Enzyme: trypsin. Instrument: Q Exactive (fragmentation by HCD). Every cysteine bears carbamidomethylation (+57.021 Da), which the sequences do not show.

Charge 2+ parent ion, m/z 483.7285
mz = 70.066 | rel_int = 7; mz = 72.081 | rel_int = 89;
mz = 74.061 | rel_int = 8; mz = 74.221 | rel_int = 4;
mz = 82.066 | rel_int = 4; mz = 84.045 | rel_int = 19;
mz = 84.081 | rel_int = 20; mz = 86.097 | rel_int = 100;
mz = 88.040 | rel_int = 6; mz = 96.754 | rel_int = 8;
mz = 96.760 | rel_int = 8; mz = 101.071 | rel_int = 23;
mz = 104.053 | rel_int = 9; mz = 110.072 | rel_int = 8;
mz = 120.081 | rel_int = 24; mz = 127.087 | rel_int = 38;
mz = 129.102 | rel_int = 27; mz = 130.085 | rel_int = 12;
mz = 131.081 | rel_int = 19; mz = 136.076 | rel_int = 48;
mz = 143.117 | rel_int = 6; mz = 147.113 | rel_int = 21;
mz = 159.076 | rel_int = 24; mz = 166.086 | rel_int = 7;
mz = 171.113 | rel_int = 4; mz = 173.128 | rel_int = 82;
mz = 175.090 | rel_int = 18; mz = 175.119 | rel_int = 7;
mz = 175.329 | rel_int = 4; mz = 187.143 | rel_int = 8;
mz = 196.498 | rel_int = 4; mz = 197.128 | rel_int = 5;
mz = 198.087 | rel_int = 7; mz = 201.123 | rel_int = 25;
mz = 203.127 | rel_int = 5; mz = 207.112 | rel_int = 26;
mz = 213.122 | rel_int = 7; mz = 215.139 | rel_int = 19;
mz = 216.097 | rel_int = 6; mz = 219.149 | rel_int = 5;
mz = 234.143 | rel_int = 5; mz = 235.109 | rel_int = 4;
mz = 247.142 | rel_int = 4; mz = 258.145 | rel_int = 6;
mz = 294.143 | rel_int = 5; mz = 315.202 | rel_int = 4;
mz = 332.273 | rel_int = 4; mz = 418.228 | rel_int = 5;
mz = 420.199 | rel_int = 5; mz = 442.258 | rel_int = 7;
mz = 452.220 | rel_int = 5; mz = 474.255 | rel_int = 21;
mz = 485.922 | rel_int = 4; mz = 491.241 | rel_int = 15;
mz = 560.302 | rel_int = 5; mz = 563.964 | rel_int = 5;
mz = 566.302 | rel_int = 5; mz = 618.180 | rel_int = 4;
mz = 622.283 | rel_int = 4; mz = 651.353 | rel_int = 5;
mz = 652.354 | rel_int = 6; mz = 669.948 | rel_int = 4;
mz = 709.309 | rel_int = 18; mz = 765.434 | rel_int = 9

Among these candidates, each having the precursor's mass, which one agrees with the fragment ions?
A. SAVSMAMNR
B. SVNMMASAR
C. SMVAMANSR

Selected: A, SAVSMAMNR.

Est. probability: 99%
Peak identities:
| m/z | ion |
|---|---|
| 72.081 | imm. V |
| 104.053 | imm. M |
| 131.081 | a2 |
| 159.076 | b2 |
| 175.119 | y1 |
| 258.145 | b3 |
| 420.199 | y3 |
| 491.241 | y4 |
| 622.283 | y5 |
| 709.309 | y6 |